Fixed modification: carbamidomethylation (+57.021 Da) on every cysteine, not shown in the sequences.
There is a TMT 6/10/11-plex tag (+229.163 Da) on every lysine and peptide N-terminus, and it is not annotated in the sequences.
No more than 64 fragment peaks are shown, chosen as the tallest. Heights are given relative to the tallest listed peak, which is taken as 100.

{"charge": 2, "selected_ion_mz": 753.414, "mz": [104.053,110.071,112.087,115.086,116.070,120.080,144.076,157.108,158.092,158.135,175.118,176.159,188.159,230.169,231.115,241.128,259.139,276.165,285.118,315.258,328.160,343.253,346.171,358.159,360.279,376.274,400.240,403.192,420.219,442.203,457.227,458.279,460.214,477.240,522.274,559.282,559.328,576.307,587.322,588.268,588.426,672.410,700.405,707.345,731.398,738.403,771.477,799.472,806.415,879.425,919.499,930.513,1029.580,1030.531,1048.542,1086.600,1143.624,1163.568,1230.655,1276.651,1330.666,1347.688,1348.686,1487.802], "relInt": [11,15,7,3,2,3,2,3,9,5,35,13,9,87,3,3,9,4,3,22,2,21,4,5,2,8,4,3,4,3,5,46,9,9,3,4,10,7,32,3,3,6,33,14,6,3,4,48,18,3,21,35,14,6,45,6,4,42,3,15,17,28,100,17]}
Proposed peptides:
1. IDEIVMVGGSTR - very high, 99%
Modifications: only the fixed ones | Formula: C61[13C]4H113N16[15N]O21S | Cleavages seen: 11 of 11 | Protein match: Heat shock protein 70 (NEMVEDRAFT_v1g195315, A7T144) | Organism: Nematostella vectensis | Neutral mass: 1504.813 Da | Residues the ladder does not order: none
Identified fragments: imm M at 104.053, imm R-NH3 at 112.087, y1-H2O at 157.108, y1-NH3 at 158.092, y1 at 175.118, tag ion at 230.169, internal VM at 231.115, y2-NH3 at 259.139, y2 at 276.165, a1 at 315.258, b1 at 343.253, y3-NH3 at 346.171, internal DEI at 358.159, y4-NH3 at 403.192, y4 at 420.219, internal DEIV at 457.227, b2 at 458.279, y5-NH3 at 460.214, y5 at 477.240, y6-NH3 at 559.282, a3 at 559.328, y6 at 576.307, b3 at 587.322, a4 at 672.410, b4 at 700.405, y7 at 707.345, a5 at 771.477, b5 at 799.472, y8 at 806.415, y9 at 919.499, b6 at 930.513, b7 at 1029.580, y10-H2O at 1030.531, y10 at 1048.542, b8 at 1086.600, b9 at 1143.624, y11 at 1163.568, b10 at 1230.655

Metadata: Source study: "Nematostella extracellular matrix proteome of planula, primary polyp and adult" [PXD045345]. organism=Nematostella vectensis. Protease used: trypsin. The instrument was Q Exactive.